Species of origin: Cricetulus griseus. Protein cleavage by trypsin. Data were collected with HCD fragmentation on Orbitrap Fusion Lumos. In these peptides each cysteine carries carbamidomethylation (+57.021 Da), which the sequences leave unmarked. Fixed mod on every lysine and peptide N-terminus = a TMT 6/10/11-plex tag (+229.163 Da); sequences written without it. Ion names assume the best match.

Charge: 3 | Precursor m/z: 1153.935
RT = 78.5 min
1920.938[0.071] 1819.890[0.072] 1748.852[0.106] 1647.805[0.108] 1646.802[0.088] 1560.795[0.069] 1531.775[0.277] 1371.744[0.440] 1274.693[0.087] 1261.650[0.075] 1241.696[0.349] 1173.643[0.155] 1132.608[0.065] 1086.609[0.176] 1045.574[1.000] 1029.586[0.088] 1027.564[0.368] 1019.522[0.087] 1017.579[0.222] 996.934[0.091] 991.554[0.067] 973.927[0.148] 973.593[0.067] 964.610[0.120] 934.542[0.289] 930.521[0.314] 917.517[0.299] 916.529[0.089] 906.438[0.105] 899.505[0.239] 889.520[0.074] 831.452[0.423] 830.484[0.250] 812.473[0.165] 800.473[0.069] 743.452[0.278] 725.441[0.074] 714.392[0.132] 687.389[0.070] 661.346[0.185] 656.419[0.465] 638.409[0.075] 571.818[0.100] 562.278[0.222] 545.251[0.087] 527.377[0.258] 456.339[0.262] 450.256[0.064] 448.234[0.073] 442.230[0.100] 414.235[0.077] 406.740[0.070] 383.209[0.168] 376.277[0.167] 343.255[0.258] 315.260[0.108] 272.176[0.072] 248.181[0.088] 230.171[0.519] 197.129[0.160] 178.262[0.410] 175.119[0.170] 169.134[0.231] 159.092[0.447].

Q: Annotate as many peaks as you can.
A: 159.092 = immonium W, 169.134 = int PV-28, 175.119 = y1, 197.129 = int PV, 230.171 = whole tag, 315.260 = a1, 343.255 = b1, 383.209 = int PVW, 442.230 = int PTSGV, 448.234 = y3, 456.339 = b2, 527.377 = b3, 545.251 = y4-17, 562.278 = y4, 638.409 = b4-18, 656.419 = b4, 661.346 = y5, 725.441 = b5-18, 743.452 = b5, 812.473 = b6-18, 830.484 = b6, 831.452 = y7, 889.520 = a7, 899.505 = b7-18, 917.517 = b7, 930.521 = y8, 1017.579 = a8, 1027.564 = b8-18, 1029.586 = y9, 1045.574 = b8, 1086.609 = y10, 1173.643 = y11, 1241.696 = b10, 1274.693 = y12, 1371.744 = y13, 1531.775 = y14, 1646.802 = y15, 1647.805 = y15 isotope

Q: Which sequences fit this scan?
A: ILAESSSQPVWLTATDCPTSGVVGLVNCLR, secure